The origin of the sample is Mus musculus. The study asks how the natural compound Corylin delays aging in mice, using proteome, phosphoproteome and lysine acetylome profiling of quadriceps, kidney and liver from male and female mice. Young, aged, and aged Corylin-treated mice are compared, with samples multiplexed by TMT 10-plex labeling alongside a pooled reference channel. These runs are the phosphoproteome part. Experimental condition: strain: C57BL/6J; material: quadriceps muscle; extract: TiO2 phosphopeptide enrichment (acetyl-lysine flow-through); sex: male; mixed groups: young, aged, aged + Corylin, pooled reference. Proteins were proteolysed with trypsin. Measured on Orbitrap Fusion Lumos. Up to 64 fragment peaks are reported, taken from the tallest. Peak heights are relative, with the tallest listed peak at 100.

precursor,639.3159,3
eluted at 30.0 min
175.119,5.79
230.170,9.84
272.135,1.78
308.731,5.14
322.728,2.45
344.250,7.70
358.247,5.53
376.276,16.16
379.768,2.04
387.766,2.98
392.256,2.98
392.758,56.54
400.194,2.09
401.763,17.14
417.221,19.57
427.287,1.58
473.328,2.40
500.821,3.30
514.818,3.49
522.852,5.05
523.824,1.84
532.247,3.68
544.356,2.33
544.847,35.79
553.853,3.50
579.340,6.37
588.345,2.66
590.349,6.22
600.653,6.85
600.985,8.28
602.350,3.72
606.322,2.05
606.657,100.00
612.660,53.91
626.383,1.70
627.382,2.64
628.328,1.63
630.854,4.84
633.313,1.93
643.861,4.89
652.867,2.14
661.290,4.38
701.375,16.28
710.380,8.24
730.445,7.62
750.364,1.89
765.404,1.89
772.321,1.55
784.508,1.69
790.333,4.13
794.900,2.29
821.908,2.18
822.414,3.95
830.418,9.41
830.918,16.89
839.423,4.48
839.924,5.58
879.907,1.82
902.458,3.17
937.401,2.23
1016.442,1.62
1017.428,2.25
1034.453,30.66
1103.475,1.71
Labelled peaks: 175.119 (y1); 230.170 (tag ion); 272.135 (y2-NH3); 322.728 (b2 2+); 358.247 (b3 2+); 392.758 (b4-H3PO4 2+); 400.194 (y3-NH3); 417.221 (y3); 514.818 (b6-H3PO4 2+); 532.247 (y4); 579.340 (b7-H3PO4 2+); 606.657 (prec-H3PO4 3+); 628.328 (b7 2+); 633.313 (prec-H2O 3+); 643.861 (b8-H3PO4 2+); 661.290 (y5); 701.375 (b9-H3PO4 2+); 750.364 (b9 2+); 765.404 (b10-H3PO4 2+); 772.321 (y6-H2O); 784.508 (b4-H3PO4); 790.333 (y6); 937.401 (y7); 1016.442 (y8-H2O); 1017.428 (y8-NH3); 1034.453 (y8); 1103.475 (y9-H3PO4)
Proposed peptide: (tmt)-GK(tmt)AS(ph)PFEEDQNR (confidence 0.99)
Formula: C73[13C]8H129N20[15N]2O29P; Precursor error: +0.8 ppm; Explained intensity: 52%; Bond coverage: 9 of 11; Organism: Mus musculus; Order not shown by the fragments: G1-K2, Q10-N11